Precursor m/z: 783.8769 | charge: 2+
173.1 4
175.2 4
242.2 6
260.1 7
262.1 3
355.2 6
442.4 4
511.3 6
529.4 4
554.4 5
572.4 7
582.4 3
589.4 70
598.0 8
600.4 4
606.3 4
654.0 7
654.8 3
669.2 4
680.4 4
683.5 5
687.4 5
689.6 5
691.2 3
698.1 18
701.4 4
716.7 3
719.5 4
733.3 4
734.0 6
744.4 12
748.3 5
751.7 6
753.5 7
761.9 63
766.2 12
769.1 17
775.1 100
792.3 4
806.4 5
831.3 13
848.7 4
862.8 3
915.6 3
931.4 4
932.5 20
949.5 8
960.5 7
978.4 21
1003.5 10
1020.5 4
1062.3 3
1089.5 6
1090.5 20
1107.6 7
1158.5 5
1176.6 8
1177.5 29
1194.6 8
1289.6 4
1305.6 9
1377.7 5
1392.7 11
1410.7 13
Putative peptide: TASLSSATSGDGNRSR (99%)
Modifications: none
Molecular formula: C59H103N23O27
Monoisotopic mass: 1565.7394 Da
Explained intensity: 68%
Bonds covered: 11 of 15
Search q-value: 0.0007
From protein: Protein NDRG2 (NDRG2, A0A6J0UQN3)
Location: 345-360
Taxon: Pogona vitticeps
Annotated peaks: 173.1 -> b2; 175.2 -> y1; 242.2 -> b3-H2O; 260.1 -> b3; 262.1 -> y2; 355.2 -> b4-H2O; 442.4 -> b5-H2O; 529.4 -> b6-H2O; 554.4 -> y11++; 572.4 -> y5-NH3; 589.4 -> y5; 598.0 -> y12++; 600.4 -> b7-H2O; 687.4 -> y6-NH3; 698.1 -> y14++; 701.4 -> b8-H2O; 719.5 -> b8; 744.4 -> y7-NH3; 775.1 -> precursor-H2O++; 806.4 -> b9; 931.4 -> y9-H2O; 932.5 -> y9-NH3; 949.5 -> y9; 960.5 -> b11-H2O; 978.4 -> b11; 1003.5 -> y10-NH3; 1020.5 -> y10; 1089.5 -> y11-H2O; 1090.5 -> y11-NH3; 1107.6 -> y11; 1176.6 -> y12-H2O; 1177.5 -> y12-NH3; 1194.6 -> y12; 1289.6 -> y13-H2O; 1305.6 -> b14; 1377.7 -> y14-NH3; 1392.7 -> b15

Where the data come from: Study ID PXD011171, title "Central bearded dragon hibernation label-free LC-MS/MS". Sample: Pogona vitticeps. The digest was prepared with trypsin. MS instrument: Orbitrap Fusion Lumos. Low-resolution MS/MS; allow 0.5 m/z on fragment masses.